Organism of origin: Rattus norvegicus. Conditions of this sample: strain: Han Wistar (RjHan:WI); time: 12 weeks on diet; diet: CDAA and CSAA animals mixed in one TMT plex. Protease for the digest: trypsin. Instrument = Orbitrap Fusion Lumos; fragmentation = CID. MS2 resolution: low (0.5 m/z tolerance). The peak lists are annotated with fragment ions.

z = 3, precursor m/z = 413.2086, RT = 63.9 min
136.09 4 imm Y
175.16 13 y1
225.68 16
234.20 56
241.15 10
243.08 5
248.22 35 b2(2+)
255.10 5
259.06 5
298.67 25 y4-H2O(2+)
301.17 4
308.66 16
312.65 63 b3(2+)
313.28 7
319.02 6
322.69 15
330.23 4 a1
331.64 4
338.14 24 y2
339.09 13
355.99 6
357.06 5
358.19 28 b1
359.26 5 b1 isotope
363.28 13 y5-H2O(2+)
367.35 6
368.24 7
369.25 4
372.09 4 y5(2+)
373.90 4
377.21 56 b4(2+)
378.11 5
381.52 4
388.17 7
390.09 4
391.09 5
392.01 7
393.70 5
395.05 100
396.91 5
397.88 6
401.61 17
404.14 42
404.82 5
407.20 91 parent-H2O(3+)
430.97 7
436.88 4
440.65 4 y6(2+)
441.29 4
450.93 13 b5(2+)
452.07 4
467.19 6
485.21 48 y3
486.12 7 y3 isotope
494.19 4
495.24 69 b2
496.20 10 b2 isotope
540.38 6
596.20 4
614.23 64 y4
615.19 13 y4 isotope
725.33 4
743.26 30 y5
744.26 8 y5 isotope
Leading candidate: (tmt)-QHEEFYR (almost certain, 99%)
Mods: a TMT 6/10/11-plex tag on the N-terminus | Monoisotopic mass: 1236.6090 Da | Mass error: -4.1 ppm | Protein's organism: Rattus norvegicus